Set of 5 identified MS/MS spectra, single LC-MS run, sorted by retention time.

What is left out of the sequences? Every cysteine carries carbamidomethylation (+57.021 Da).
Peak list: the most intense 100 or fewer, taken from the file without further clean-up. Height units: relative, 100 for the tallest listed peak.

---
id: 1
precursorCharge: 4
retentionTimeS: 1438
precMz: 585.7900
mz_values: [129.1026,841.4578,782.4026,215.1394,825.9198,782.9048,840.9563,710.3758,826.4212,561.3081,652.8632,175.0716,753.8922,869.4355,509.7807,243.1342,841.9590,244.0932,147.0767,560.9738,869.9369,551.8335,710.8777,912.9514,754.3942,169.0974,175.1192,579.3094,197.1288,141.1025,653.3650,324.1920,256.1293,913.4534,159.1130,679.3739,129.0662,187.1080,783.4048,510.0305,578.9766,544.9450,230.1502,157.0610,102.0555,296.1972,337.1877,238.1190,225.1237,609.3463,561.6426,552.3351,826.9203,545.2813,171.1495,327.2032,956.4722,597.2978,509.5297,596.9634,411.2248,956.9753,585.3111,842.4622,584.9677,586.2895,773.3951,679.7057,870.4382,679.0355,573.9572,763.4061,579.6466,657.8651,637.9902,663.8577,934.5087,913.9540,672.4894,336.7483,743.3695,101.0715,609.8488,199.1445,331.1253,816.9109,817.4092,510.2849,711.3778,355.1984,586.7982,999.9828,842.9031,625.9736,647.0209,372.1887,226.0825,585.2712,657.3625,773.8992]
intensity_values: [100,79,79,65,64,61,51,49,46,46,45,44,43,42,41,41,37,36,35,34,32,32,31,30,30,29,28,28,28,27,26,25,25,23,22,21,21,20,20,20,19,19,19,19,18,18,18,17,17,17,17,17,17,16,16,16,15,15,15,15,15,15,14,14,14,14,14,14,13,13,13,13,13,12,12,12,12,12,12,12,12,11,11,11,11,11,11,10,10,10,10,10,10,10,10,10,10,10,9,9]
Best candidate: ELVSSSSSGSDSDSEVDKKLKR
ID confidence: strong, 90%
Other contenders: none found
Labelled peaks: a1+ 102.0555, y1+ 175.1192, a2+ 215.1394, b2-H2O+ 225.1237, b2+ 243.1342, y7+++ 296.1972, b3-H2O+ 324.1920, y5++ 336.7483, b4-H2O+ 411.2248, y9++ 551.8335, y9++ M+1 552.3351, y10++ 609.3463, y10++ M+1 609.8488, y11++ 652.8632, y11++ M+1 653.3650, y5+ 672.4894, y12++ 710.3758, y12++ M+1 710.8777, y12++ M+2 711.3778, y13++ 753.8922, y13++ M+1 754.3942, y14-H2O++ 773.3951, y14-H2O++ M+1 773.8992, y14++ 782.4026, y14++ M+1 782.9048, y14++ M+2 783.4048, y15-H2O++ 816.9109, y15-H2O++ M+1 817.4092, y15++ 825.9198, y15++ M+1 826.4212, y15++ M+2 826.9203, y16++ 869.4355, y16++ M+1 869.9369, y16++ M+2 870.4382, y17++ 912.9514, y17++ M+1 913.4534, y17++ M+2 913.9540, y18++ 956.4722, y18++ M+1 956.9753, y19++ 999.9828

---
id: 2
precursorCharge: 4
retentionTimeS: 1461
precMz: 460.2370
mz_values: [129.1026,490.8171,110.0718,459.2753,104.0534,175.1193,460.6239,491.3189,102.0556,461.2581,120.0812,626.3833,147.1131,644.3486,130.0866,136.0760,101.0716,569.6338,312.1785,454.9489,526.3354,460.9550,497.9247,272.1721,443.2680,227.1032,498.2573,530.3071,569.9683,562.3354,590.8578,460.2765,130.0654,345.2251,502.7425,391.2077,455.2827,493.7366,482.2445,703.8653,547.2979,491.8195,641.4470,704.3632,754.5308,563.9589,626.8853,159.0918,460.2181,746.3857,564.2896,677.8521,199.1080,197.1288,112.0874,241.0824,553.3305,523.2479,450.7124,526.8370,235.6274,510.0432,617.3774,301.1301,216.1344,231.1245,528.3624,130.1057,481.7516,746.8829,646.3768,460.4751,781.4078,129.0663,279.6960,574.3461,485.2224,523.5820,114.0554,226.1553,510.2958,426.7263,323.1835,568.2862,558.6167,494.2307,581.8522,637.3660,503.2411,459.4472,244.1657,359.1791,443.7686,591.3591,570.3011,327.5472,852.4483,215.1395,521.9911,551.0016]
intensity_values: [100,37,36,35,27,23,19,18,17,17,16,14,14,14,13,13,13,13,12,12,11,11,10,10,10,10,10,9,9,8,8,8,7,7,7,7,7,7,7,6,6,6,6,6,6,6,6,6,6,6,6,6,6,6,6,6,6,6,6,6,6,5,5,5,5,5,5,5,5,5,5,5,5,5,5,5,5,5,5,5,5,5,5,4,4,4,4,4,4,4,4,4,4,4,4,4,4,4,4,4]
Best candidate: MSKHNFLQAHNGQGLR
ID confidence: very strong, 99%
Other contenders: none found
Labelled peaks: Q immonium 101.0716, M immonium 104.0534, H immonium 110.0718, R-NH3 immonium 112.0874, F immonium 120.0812, y1+ 175.1193, y3+ 345.2251, y7++ 391.2077, y8++ 426.7263, y9-NH3++ 482.2445, y13+++ 497.9247, y13+++ M+1 498.2573, y5+ 530.3071, y10++ 547.2979, y15+++ 569.6338, y15+++ M+1 569.9683, y15+++ M+2 570.3011, y6+ 644.3486, y12++ 677.8521, y13++ 746.3857, y13++ M+1 746.8829, y7+ 781.4078, y8+ 852.4483

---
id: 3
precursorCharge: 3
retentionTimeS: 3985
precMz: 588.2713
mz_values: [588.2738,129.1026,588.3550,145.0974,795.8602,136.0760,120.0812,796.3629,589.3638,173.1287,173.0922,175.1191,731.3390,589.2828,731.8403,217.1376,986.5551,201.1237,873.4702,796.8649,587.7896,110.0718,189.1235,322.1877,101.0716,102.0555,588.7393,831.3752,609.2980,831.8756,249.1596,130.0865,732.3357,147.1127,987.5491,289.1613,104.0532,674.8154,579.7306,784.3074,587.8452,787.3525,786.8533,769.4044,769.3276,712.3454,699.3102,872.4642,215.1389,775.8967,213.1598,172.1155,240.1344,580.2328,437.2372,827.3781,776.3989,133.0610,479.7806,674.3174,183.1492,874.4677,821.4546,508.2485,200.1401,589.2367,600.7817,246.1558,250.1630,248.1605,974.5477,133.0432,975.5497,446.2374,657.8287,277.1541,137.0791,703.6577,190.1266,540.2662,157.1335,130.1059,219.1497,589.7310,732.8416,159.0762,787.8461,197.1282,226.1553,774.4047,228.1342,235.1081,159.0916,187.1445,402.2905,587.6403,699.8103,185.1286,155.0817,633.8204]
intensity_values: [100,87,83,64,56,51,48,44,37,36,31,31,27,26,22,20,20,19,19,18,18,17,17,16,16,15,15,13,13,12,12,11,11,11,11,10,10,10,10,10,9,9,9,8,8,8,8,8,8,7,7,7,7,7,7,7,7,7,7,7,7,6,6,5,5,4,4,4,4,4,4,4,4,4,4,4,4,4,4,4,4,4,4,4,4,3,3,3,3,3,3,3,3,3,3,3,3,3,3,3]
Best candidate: TAENFRQFCTGEFR
ID confidence: very strong, 99%
Other contenders: none found
Labelled peaks: Q immonium 101.0716, E immonium 102.0555, F immonium 120.0812, C(cam) immonium 133.0432, a2+ 145.0974, b2-H2O+ 155.0817, b2+ 173.0922, y1+ 175.1191, y2+ 322.1877, y4+ 508.2485, precursor+++ 588.2738, y9++ 600.7817, y5+ 609.2980, y10++ 674.3174, y10++ M+1 674.8154, y11++ 731.3390, y11++ M+1 731.8403, y11++ M+2 732.3357, y11++ M+3 732.8416, y6+ 769.3276, y12-H2O++ 786.8533, y12-H2O++ M+1 787.3525, y12++ 795.8602, y12++ M+1 796.3629, y12++ M+2 796.8649, y13++ 831.3752, y13++ M+1 831.8756

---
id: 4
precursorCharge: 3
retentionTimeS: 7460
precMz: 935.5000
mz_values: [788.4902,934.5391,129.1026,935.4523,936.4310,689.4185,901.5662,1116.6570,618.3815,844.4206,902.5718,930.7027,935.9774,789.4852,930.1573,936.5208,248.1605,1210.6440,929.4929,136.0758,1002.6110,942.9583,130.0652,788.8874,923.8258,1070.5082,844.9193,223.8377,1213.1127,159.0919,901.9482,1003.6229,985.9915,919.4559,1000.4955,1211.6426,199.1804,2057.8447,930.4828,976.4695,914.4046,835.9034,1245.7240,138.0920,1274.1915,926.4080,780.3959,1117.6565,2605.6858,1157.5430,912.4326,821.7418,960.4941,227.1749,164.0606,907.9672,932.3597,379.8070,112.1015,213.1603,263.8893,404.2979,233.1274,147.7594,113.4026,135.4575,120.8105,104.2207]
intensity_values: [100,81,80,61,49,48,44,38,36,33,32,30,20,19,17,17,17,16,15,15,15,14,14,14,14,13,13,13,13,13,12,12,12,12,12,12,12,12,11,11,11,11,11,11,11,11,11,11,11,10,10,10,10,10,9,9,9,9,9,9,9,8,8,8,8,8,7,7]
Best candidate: WAKPKELEDLEGYQNTIVAGSLITK with an M+1 precursor
ID confidence: strong, 85%
Other contenders: none found
Labelled peaks: y1-H2O+ 129.1026, Y immonium 136.0758, W immonium 159.0919, internal LI-CO 199.1804, internal IV 213.1603, internal LI 227.1749, y2+ 248.1605, y6+ 618.3815, y7+ 689.4185, b13++ 780.3959, y8+ 788.4902, b14-NH3++ 835.9034, b14++ 844.4206, b14++ M+1 844.9193, y9+ 901.5662, y9+ M+1 902.5718, precursor-NH3+++ 929.4929, b16-H2O++ 942.9583, y10+ 1002.6110, y10+ M+1 1003.6229, y11+ 1116.6570, y11+ M+1 1117.6565, b10+ 1210.6440, b10+ M+1 1211.6426, b22-H2O++ 1213.1127

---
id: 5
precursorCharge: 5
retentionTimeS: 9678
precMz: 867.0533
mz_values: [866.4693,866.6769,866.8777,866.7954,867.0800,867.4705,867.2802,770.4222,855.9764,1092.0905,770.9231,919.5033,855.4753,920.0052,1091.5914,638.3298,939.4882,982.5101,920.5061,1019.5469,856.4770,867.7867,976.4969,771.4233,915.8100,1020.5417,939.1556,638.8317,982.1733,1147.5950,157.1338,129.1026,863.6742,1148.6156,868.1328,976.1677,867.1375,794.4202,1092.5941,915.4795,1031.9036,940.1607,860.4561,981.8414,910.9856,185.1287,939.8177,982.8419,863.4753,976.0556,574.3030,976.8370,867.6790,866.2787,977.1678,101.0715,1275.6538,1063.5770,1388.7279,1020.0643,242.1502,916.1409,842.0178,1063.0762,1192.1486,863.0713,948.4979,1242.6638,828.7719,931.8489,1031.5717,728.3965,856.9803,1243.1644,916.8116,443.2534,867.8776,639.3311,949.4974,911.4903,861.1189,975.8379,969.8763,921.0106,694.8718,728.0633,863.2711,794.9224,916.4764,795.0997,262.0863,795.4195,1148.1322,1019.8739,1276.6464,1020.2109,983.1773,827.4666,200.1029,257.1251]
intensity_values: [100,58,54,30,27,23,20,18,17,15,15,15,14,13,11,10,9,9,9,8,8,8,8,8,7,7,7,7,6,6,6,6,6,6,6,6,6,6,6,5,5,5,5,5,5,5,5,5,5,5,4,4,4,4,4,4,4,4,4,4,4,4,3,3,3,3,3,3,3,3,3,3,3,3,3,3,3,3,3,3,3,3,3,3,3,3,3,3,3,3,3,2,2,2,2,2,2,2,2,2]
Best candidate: ALTMFRDIAQQLQATCTSLGSSIQGLPTNVKDQVQQARR
ID confidence: very strong, 99%
Other contenders: none found
Labelled peaks: Q immonium 101.0715, a2+ 157.1338, b2+ 185.1287, internal AQ 200.1029, internal QL 242.1502, internal QQ 257.1251, internal TC 262.0863, y7++ 443.2534, b10++ 574.3030, b11++ 638.3298, b11++ M+1 638.8317, b11++ M+2 639.3311, b12++ 694.8718, y20+++ 728.0633, y20+++ M+1 728.3965, y13++ 770.4222, y13++ M+1 770.9231, y13++ M+2 771.4233, b14++ 794.4202, b14++ M+1 794.9224, b14++ M+2 795.4195, y15++ 855.4753, y15++ M+1 855.9764, y15++ M+2 856.4770, y15++ M+3 856.9803, y16-NH3++ 910.9856, y16-NH3++ M+1 911.4903, y25+++ 915.4795, y25+++ M+1 915.8100, y25+++ M+2 916.1409, y25+++ M+3 916.4764, y16++ 919.5033, y16++ M+1 920.0052, a8+ 920.5061, y26+++ 939.1556, y26+++ M+1 939.4882, y26+++ M+2 939.8177, b8+ 948.4979, b8+ M+1 949.4974, y17++ 976.0556, y27+++ 981.8414, y27+++ M+1 982.1733, y27+++ M+2 982.5101, y27+++ M+3 982.8419, y19++ 1063.0762, y19++ M+1 1063.5770, y20++ 1091.5914, y20++ M+1 1092.0905, y20++ M+2 1092.5941, b10+ 1147.5950, y21++ 1148.1322, b11+ 1275.6538, b11+ M+1 1276.6464, b12+ 1388.7279

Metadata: Material from Homo sapiens was analysed. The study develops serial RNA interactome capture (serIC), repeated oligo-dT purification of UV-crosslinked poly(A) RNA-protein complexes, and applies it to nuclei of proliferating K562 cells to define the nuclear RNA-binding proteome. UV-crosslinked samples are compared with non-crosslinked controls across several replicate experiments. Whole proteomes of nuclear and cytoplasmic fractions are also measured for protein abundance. Recorded for this sample: strain: K562; material: cytoplasmic fraction; extract: total protein; method: nanoLC-MS/MS Q Exactive Plus, data-dependent; fraction: unfractionated. The enzyme used for digestion was trypsin. Fragmentation technique: HCD.